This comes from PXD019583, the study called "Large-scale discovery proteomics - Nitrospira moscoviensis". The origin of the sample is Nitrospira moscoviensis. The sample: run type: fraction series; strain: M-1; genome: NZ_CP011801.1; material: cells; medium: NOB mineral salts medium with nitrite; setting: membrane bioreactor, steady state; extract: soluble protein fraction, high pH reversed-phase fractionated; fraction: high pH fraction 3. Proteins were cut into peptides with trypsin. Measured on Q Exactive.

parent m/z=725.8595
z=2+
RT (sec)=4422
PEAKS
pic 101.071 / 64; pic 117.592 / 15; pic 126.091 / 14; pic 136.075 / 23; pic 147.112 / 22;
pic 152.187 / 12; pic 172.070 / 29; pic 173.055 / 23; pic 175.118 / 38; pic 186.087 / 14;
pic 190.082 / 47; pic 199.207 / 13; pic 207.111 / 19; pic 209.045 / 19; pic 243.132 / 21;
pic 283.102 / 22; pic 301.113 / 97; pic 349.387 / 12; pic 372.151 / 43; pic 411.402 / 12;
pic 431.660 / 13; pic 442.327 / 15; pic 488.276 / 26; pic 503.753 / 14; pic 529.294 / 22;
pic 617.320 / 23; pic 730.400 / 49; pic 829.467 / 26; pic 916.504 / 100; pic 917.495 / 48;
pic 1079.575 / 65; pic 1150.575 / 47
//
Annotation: 175.118 = y1; 488.276 = y4; 617.320 = y5; 730.400 = y6; 829.467 = y7; 916.504 = y8; 1079.575 = y9; 173.055 = b2; 301.113 = b3; 372.151 = b4; 283.102 = b3-H2O; 186.087 = GQ internal; 243.132 = LE internal; 101.071 = immonium Q; 136.075 = immonium Y
Rank 1: DGQAYSVLELAER
P(correct): 0.99
Modified residues: none; Mass error: -3.8 ppm; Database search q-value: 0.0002; Organism: Nitrospira moscoviensis